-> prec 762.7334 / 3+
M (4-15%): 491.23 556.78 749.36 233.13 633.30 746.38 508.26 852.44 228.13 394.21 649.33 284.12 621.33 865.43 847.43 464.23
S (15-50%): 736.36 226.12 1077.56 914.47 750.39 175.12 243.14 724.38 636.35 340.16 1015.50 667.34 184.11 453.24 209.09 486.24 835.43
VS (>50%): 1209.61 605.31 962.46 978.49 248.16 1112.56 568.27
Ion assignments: 226.12 (b2-NH3) | 228.13 (internal NL) | 243.14 (b2) | 248.16 (y2) | 340.16 (internal PQN) | 394.21 (b4-NH3) | 453.24 (internal PQNL) | 464.23 (y4) | 486.24 (internal PPYQ) | 508.26 (y8^2+) | 556.78 (y9^2+) | 568.27 (internal PQNLD) | 605.31 (y10^2+) | 621.33 (internal PAPQNL) | 633.30 (internal PPYQF) | 636.35 (b6) | 649.33 (internal PYQFL) | 667.34 (internal PQNLDV) | 724.38 (y6) | 746.38 (internal PPYQFL) | 750.39 (b7) | 852.44 (y7) | 978.49 (b9) | 1015.50 (y8) | 1077.56 (b10) | 1112.56 (y9) | 1209.61 (y10)
Assignment: NKPAPQNLDVPPYQFLTDTK (secure, 99%)
Modifications: none
Molecular formula: C104H160N26O32
Calculated monoisotopic mass: 2285.1692 Da
Precursor mass error: +4.0 ppm
Intensity explained: 74%
Bonds covered: 11 of 19
Source protein: Ubiquinol-cytochrome c reductase iron-sulfur subunit (petA, Q1LIC4)
Position in protein: 175-194
Observed mass: 2285.178 Da

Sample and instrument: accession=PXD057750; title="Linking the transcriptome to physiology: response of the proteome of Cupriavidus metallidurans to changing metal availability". Organism of origin: Cupriavidus metallidurans CH34. Experimental condition: medium: Tris-buffered mineral salt medium with sodium gluconate. The protease used was trypsin. Spectra from Orbitrap Exploris 480, fragmentation method HCD.